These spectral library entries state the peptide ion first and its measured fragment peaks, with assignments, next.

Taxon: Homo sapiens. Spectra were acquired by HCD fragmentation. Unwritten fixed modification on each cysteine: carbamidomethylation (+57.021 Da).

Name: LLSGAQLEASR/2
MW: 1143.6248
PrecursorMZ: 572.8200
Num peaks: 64
129.10 4
136.08 2
145.06 4 int(SG)
158.09 2 y1-NH3+
171.08 4
173.13 5 int(LS-CO)
175.12 13 y1+
198.09 6 int(SGA-H2O)
199.18 68 a2+
200.10 2 int(AQ)
201.12 6 int(LS)
216.10 9 int(SGA)
217.08 5
227.18 20 b2+
229.12 2
233.13 2
240.13 2 int(LSG-H2O)
254.15 2
255.15 14
258.14 2 int(LSG)
262.15 4 y2+
271.15 1
272.17 2
282.18 4
283.18 5
284.16 2
301.19 5
314.21 2 b3+
327.13 2
329.18 3 int(LSGA)
330.17 5
333.19 16 y3+
343.19 4 y6-H2O++
344.16 2 int(SGAQ)
354.22 1
384.23 1
396.26 2
436.26 2
437.26 6
444.22 1 y4-H2O+
455.27 2
457.24 2
462.23 23 y4+
464.25 1
471.17 4
472.29 2
521.27 2
554.35 5
555.34 2
575.32 32 y5+
685.35 8
686.35 9 y6-NH3+
687.36 2
703.37 27 y6+
716.35 6
774.42 10 y7+
831.43 26 y8+
833.43 2
900.46 2 y9-H2O+
901.44 4 y9-NH3+
902.46 1
918.47 100 y9+
928.46 8
1031.55 5 y10+
Conf.: 99%

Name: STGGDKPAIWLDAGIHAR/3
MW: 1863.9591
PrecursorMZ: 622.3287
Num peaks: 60
116.07 15
120.08 8
123.48 3
123.80 2
129.10 15
130.07 12
130.07 2
138.15 3
143.08 15
154.87 3
159.08 5
159.09 52 immonium W
161.09 9 a2+
165.10 4
171.08 3 b2-H2O+
175.12 7 y1+
187.07 3 int(DA)
189.09 8 b2+
201.12 4
212.32 3
214.02 3
226.12 3
228.10 4 b3-H2O+
246.16 4 y2+
276.13 5
300.15 4 int(LDA)
304.97 4
312.68 15 y6++
366.19 4 y3-NH3+
370.20 5 y7++
383.22 15 y3+
440.49 4
551.96 4
553.32 48 y5+
607.33 4 y6-NH3+
611.35 5
624.36 56 y6+
639.35 15
714.34 8 b8+
722.37 4 y7-NH3+
739.38 100 y7+
749.44 5
759.46 6
825.43 6
826.43 7
827.43 52 b9+
829.41 4
830.47 8
831.47 8
838.95 17 y16++
852.47 31 y8+
853.47 17
968.45 5
1013.50 29 b10+
1014.52 8
1038.54 8 y9+
1319.74 5 y12+
1404.03 5
1467.36 5
1788.64 5
Conf.: 99%